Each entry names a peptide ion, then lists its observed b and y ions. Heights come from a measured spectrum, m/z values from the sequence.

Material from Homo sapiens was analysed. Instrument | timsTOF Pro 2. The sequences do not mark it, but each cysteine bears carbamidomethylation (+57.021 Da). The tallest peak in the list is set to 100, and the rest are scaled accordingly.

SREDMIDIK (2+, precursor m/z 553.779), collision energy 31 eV
260.197	41 = y2
373.183	50 = b3
488.210	66 = b4
619.250	67 = b5
732.334	14 = b6
847.361	100 = b7
863.418	8 = y7
960.445	63 = b8

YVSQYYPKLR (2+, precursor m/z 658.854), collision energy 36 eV
263.139	40 = b2
288.203	50 = y2
416.298	28 = y3
513.351	100 = y4
641.293	10 = b5
676.414	25 = y5
839.477	54 = y6
967.536	22 = y7
1054.568	65 = y8
1153.636	10 = y9

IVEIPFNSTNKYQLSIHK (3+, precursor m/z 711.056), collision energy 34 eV
213.160	83 = b2
284.172	15 = y2
342.202	98 = b3
397.256	24 = y3
455.286	54 = b4
484.288	42 = y4
552.339	19 = b5
597.372	26 = y5
616.343	32 = y10^2
716.881	14 = y12^2
725.430	15 = y6
790.415	17 = y13^2
838.941	100 = y14^2
867.957	27 = b15^2
888.494	20 = y7
895.483	41 = y15^2
900.483	7 = b8
960.005	67 = y16^2
993.028	35 = b17^2
1009.539	36 = y17^2
1231.679	17 = y10
1318.711	16 = y11
1432.754	16 = y12
1676.875	29 = y14

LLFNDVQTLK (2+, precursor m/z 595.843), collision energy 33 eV
227.175	9 = b2
361.245	33 = y3
489.303	72 = y4
588.372	98 = y5
702.382	34 = b6
703.398	45 = y6
817.441	38 = y7
964.510	100 = y8
1077.594	40 = y9

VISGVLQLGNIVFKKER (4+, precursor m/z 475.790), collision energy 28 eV
357.213	100 = b4
456.282	70 = b5
545.822	91 = y9^2
707.420	88 = y5
1203.721	19 = y10

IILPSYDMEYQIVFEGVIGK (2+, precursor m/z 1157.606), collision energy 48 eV
227.175	53 = b2
317.218	81 = y3
340.259	21 = b3
437.312	47 = b4
473.308	49 = y5
749.419	77 = y7
848.488	28 = y8
961.572	53 = y9
1089.630	83 = y10
1225.581	21 = b10
1252.694	51 = y11
1381.736	100 = y12
1512.777	23 = y13

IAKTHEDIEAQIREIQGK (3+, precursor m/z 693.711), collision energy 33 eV
276.169	31 = b5^2
332.193	63 = y3
398.203	37 = b7^2
445.277	51 = y4
454.745	100 = b8^2
486.285	14 = y8^2
519.267	79 = b9^2
521.804	39 = y9^2
551.330	34 = b5
618.815	86 = b11^2
642.867	50 = y11^2
730.421	69 = y6
764.902	60 = y13^2
833.431	16 = y14^2
908.484	17 = b8
938.500	37 = b16^2
948.003	50 = y16^2
971.563	31 = y8
983.521	77 = y17^2
1037.526	47 = b9
1108.563	77 = b10
1171.643	16 = y10
1236.622	67 = b11
1284.727	36 = y11
1399.754	41 = y12

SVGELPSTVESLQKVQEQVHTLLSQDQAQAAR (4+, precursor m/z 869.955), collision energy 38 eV
373.172	26 = b4
445.252	78 = y4
486.256	100 = b5
516.289	42 = y5
644.347	58 = y6
719.873	94 = y13^2
728.388	58 = b14^2
759.374	22 = y7
771.388	72 = b8
833.437	26 = y15^2
974.465	48 = y9
1075.569	94 = y19^2
1087.549	40 = y10
1088.566	22 = b20^2
1139.599	54 = y20^2
1200.633	84 = y11
1239.657	68 = y22^2
1301.681	22 = y12
1496.278	24 = y27^2

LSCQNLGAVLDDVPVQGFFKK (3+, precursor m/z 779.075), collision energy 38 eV
361.154	55 = b3
427.250	35 = y7^2
475.777	75 = y8^2
489.213	39 = b4
525.311	47 = y9^2
582.824	47 = y10^2
603.255	42 = b5
626.366	43 = y5
696.880	26 = y12^2
716.340	9 = b6
754.425	44 = y6
773.361	9 = b7
810.443	11 = y15^2
844.398	41 = b8
853.493	26 = y7
924.007	21 = y17^2
943.467	19 = b9
950.546	100 = y8
988.036	30 = y18^2
1049.614	41 = y9
1056.551	24 = b10
1068.051	20 = y19^2
1111.567	21 = y20^2
1164.641	12 = y10
1171.578	22 = b11
1279.668	11 = y11
1392.752	26 = y12
1482.726	39 = b14
1562.858	9 = y14
1619.879	22 = y15

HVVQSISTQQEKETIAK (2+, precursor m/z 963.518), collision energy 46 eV
237.135	49 = b2
336.203	19 = b3
432.282	27 = y4
464.262	100 = b4
551.294	69 = b5
561.324	75 = y5
664.378	53 = b6
689.419	41 = y6
751.410	61 = b7
946.520	76 = y8
980.516	46 = b9
1108.575	39 = b10
1175.627	17 = y10
1237.617	66 = b11
1262.659	36 = y11
1365.712	17 = b12
1462.775	29 = y13
1590.833	19 = y14
1595.802	41 = b14
1689.902	44 = y15